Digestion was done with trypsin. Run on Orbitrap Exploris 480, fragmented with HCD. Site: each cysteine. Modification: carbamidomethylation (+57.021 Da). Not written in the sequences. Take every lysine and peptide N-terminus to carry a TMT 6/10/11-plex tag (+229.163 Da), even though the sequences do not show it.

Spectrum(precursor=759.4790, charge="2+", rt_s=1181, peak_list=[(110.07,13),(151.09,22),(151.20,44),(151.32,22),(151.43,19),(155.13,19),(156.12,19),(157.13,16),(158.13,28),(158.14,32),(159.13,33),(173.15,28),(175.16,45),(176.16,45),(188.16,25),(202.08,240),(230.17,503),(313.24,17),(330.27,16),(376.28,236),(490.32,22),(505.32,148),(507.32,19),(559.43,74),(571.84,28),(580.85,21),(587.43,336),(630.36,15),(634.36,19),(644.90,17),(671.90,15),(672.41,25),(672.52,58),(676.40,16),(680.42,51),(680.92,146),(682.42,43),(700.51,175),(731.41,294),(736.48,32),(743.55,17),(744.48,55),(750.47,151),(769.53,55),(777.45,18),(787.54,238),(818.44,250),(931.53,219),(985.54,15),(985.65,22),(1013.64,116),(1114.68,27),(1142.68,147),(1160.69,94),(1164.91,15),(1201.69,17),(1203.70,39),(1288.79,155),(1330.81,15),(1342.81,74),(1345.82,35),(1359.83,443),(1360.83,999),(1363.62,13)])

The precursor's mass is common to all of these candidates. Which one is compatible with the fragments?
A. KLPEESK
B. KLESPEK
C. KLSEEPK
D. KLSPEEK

Candidate D. b and y ions matched in the spectrum: 7 for A, 10 for B, 9 for C and 13 for D.

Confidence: 98%
Peak labels: 376.28 y1, 505.32 y2, 634.36 y3, 731.41 y4, 818.44 y5, 931.53 y6, 587.43 b1, 700.51 b2, 787.54 b3, 1013.64 b5, 507.32 b5++, 1142.68 b6, 571.84 b6++, 769.53 b3-H2O, 559.43 a1, 672.52 a2, 985.65 a5, 1114.68 a6, 750.47 prec-H2O++, 230.17 tag ion